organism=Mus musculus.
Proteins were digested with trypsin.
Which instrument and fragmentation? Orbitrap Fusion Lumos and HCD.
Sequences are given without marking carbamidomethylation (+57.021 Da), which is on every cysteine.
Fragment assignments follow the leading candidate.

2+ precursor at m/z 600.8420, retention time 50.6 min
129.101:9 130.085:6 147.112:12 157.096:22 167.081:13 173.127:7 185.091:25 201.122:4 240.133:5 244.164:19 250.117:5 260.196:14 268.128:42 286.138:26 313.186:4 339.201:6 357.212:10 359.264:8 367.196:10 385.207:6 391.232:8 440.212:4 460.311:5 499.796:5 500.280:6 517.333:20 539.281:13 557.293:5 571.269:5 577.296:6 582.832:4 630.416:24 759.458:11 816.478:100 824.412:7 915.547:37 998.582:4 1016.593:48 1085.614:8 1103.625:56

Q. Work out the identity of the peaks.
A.
147.112,y1 +K
260.196,y2 +L
359.264,y3 +V
460.311,y4 +T
517.333,y5 +G
630.416,y6 +L
759.458,y7 +E
816.478,y8 +G
915.547,y9 +V
1016.593,y10 +T
1103.625,y11 +S
185.091,b2 +PS
286.138,b3 +T
385.207,b4 +V
571.269,b6 +GE
129.101,y1-H2O
130.085,y1-NH3
998.582,y10-H2O
499.796,y10-H2O++
1085.614,y11-H2O
167.081,b2-H2O
268.128,b3-H2O
367.196,b4-H2O
824.412,b9-H2O
157.096,a2
357.212,a4
173.127,internal TV-CO
201.122,internal TV

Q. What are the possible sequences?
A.
* PSTVGELGTVLK, 99%

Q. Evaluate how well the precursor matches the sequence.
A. We calculate m/z 600.8454, so the error is -5.6 ppm.